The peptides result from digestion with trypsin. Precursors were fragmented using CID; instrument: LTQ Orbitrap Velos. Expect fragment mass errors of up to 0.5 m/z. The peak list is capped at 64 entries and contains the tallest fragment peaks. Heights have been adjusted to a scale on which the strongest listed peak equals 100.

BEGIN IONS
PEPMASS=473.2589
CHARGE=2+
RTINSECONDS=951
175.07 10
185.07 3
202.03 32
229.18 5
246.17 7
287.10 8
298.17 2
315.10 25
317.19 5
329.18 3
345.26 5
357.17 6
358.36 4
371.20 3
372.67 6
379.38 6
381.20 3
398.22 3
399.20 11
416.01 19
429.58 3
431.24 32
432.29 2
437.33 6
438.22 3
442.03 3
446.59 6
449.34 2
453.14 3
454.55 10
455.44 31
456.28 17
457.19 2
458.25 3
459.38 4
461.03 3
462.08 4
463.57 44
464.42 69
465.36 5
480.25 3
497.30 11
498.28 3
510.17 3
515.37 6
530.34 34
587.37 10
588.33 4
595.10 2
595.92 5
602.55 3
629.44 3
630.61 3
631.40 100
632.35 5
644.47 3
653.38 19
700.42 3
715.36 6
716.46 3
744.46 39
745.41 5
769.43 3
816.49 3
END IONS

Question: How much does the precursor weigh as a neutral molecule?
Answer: Using (m/z − 1.00728) × 2, the mass is 944.503 Da.

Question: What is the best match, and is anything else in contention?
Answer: SNITVNAAR 0.99

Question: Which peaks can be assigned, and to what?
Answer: {"631.40": "y6", "464.42": "prec-H2O 2+", "744.46": "y7", "530.34": "y5", "202.03": "b2", "431.24": "y4", "315.10": "b3", "497.30": "b5-H2O", "399.20": "b4-NH3", "175.07": "y1", "287.10": "a3", "246.17": "y2", "515.37": "b5", "229.18": "y2-NH3", "632.35": "y6 isotope", "745.41": "y7 isotope", "317.19": "y3", "629.44": "b6", "185.07": "b2-NH3", "398.22": "b4-H2O", "700.42": "b7", "298.17": "b3-NH3", "432.29": "y4 isotope"}

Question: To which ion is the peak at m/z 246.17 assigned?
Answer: The peak at m/z 246.17 is assigned to y2, which represents the last 2 residues (AR), charge 1+.

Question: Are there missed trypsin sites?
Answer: It has none.

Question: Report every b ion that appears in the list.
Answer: b2, b3, b5, b6 and b7.